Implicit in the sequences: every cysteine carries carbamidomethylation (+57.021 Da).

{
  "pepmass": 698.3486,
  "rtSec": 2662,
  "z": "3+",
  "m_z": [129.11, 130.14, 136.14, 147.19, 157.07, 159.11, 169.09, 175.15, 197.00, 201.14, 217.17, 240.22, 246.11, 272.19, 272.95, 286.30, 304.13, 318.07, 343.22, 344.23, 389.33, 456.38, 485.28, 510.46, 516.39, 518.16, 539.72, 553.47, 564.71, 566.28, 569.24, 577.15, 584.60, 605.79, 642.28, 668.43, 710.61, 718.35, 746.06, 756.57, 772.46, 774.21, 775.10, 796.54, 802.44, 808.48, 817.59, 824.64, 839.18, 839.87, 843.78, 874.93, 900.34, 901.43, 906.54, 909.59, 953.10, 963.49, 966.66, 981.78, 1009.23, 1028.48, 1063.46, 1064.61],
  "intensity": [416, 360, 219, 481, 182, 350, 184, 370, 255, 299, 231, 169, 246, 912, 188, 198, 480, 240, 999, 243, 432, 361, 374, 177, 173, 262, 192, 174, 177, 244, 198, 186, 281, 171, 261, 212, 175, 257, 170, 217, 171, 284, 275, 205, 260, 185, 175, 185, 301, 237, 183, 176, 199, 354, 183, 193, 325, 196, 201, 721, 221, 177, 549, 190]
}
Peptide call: MGDIEGAEKVYEEWLPVK, 0.99
Modifications: none | Formula: C95H145N21O30S | Theoretical neutral mass: 2092.0187 Da | Precursor error: +2.5 ppm | Intensity explained: 36% | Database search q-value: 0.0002 | Measured neutral mass: 2092.024 Da
Peak assignments:
| m/z | ion |
|---|---|
| 129.11 | y1-18 |
| 136.14 | imm Y |
| 147.19 | y1 |
| 159.11 | imm W |
| 246.11 | y2 |
| 304.13 | b3 |
| 343.22 | y3 |
| 456.38 | y4 |
| 642.28 | y5 |
| 710.61 | y11(2+) |
| 746.06 | y12(2+) |
| 839.18 | y14(2+) |
| 900.34 | y7 |
| 953.10 | y16(2+) |
| 981.78 | y17(2+) |
| 1063.46 | y8 |
| 1064.61 | y8 isotope |

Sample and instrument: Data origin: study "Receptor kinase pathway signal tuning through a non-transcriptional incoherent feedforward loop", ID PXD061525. The sample originates from Arabidopsis thaliana. Conditions of this sample: treatment: mock; material: seedlings; time: 2 h treatment; extract: anti-GFP immunoprecipitate, MAKR5 gel band 60-100 kDa. The sample was digested using trypsin. The instrument was Orbitrap Fusion. MS2 resolution: low (0.5 m/z tolerance).